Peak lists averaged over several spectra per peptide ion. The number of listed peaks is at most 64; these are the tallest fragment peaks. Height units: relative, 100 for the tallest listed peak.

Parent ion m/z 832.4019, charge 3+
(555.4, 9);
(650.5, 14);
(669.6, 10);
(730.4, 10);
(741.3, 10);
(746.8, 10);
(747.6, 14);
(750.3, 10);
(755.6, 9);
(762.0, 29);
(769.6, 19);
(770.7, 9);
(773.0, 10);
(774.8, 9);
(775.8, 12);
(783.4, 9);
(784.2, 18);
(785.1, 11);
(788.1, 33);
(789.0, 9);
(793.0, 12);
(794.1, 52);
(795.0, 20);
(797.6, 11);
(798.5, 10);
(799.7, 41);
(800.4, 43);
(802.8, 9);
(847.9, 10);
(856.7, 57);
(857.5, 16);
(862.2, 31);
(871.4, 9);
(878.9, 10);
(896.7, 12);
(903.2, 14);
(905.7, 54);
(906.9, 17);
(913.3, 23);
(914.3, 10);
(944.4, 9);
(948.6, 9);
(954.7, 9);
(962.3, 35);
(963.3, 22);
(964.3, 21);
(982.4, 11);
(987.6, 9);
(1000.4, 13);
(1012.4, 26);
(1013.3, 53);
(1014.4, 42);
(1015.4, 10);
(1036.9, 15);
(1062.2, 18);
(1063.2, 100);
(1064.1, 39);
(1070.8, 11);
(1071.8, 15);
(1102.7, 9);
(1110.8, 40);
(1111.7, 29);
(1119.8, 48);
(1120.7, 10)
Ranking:
1. SGILTTLSSLS[Phospho]NDEHIKDIDEK (0.55)
2. SGILTTLSS[Phospho]LSNDEHIKDIDEK (0.25)
3. SGILTTLS[Phospho]SLSNDEHIKDIDEK (0.05)
Identified fragments (first sequence):
762.0: y(12)++
769.6: b(15)-H3PO4++ or y(13)-H3PO4++
799.7: parent-H3PO4+++
862.2: y(14)++
905.7: y(15)++
962.3: y(16)++
1012.4: y(17)++
1063.2: y(18)++
1110.8: b(20)++
1119.8: y(19)++

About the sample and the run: Species sampled: Plasmodium falciparum. Fragmentation was carried out by CID. MS2 resolution: low (0.5 m/z tolerance).